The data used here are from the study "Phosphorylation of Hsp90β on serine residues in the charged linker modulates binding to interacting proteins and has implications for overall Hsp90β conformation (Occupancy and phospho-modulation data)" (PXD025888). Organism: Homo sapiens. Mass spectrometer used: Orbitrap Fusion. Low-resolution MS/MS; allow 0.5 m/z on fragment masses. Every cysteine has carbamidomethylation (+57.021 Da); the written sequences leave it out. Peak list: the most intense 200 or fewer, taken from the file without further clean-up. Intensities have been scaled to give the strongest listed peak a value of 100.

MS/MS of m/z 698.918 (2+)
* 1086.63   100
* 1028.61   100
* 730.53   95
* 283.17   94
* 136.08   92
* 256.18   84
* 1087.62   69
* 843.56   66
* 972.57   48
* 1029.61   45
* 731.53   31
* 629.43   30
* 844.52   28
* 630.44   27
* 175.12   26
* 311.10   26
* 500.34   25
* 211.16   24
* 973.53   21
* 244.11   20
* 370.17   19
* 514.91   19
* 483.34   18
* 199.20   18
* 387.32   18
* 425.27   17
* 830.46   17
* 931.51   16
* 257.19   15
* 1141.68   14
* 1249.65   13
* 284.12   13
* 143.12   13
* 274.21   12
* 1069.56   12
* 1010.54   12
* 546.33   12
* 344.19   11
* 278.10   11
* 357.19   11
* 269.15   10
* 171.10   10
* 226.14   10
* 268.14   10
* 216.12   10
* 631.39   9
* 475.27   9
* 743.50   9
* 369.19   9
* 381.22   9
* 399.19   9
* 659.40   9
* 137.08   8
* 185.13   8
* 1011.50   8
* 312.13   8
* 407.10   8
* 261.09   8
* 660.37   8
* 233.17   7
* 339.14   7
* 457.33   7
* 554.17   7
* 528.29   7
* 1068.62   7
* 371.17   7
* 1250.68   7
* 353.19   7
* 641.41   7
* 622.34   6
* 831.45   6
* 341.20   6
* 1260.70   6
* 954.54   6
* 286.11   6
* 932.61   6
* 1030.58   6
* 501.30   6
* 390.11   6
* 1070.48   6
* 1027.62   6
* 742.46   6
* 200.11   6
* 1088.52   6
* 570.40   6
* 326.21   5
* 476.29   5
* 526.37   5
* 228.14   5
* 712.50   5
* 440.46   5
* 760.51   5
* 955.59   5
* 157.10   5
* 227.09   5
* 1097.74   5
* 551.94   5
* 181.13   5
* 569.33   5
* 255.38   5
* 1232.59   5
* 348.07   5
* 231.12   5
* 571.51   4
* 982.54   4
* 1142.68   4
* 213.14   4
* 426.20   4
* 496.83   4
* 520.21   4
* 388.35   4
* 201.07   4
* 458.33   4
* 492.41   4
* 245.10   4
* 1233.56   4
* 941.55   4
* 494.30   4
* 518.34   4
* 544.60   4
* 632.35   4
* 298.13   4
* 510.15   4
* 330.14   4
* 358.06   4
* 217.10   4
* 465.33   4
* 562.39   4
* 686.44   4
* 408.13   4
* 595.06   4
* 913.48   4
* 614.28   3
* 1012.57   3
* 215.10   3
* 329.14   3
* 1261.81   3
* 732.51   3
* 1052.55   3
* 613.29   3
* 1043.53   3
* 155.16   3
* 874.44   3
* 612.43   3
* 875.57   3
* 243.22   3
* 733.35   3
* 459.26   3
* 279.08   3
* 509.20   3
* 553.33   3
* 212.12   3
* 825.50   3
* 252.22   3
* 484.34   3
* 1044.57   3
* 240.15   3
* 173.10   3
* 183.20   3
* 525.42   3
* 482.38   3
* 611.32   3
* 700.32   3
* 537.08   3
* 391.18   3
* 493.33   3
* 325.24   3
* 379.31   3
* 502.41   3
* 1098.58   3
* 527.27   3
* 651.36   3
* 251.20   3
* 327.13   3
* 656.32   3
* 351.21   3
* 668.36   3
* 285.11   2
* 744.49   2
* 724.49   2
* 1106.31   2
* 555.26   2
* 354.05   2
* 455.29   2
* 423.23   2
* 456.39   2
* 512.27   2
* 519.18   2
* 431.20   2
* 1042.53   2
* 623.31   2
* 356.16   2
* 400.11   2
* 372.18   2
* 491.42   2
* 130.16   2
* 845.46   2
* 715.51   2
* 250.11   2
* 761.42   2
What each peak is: 155.16: y(1) +K(+8) | 269.15: y(2) +N | 370.17: y(3) +T | 483.34: y(4) +L | 630.44: y(5) +F | 743.50: y(6) +I | 830.46: y(7) +S | 931.51: y(8) +T | 1028.61: y(9) +P | 514.91: y(9)++ | 1141.68: y(10) +L | 143.12: b(2) +AA | 256.18: b(3) +I | 369.19: b(4) +L | 1027.62: b(10) | 251.20: y(2)-H2O | 252.22: y(2)-NH3 | 353.19: y(3)-NH3 | 465.33: y(4)-H2O | 612.43: y(5)-H2O | 354.05: y(3)-NH3 M+1 | 484.34: y(4) M+1 | 631.39: y(5) M+1 | 744.49: y(6) M+1 | 831.45: y(7) M+1 | 932.61: y(8) M+1 | 1029.61: y(9) M+1 | 1142.68: y(10) M+1
Ranked matches: {"AAILPTSIFLTNK(+8)": 0.99}
Modifications: a heavy SILAC label on K13
Molecular formula: C59[13C]6H109N13[15N]2O18
Intensity explained: 22%
Protein match: Protein arginine N-methyltransferase 5 (PRMT5, O14744)
Position in protein: 228-240
Species: Homo sapiens
Precursor neutral mass: 1395.821 Da